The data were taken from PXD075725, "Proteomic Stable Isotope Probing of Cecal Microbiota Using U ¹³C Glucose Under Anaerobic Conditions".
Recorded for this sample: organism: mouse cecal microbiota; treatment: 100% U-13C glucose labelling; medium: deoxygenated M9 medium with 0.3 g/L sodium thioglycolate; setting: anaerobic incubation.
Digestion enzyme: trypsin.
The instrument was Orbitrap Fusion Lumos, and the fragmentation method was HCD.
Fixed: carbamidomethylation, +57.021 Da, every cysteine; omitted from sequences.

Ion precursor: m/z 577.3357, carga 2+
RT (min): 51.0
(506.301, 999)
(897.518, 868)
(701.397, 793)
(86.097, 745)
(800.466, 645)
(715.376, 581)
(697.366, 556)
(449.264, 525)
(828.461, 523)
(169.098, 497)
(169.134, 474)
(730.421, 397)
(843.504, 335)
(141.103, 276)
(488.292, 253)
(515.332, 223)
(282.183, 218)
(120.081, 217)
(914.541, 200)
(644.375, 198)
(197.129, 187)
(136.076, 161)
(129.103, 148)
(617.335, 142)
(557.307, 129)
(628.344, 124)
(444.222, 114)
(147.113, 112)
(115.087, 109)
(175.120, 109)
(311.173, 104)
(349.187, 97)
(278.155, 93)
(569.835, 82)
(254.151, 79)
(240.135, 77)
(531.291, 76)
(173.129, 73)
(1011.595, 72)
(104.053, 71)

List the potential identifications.
AAPALLEPIMK
Conf.: very strong, 99%

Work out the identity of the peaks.
506.30 is y9 2+; 897.52 is y8-NH3; 86.10 is imm(L/I); 449.26 is y8-NH3 2+; 169.10 is AP internal; 730.42 is y6; 843.50 is y7; 141.10 is AP-CO internal; 488.29 is y4; 282.18 is PAL internal; 914.54 is y8; 129.10 is y1-H2O; 617.34 is y5; 147.11 is y1; 115.09 is a2; 311.17 is b4; 278.16 is y2; 240.14 is b3; 1011.60 is y9; 104.05 is imm(M)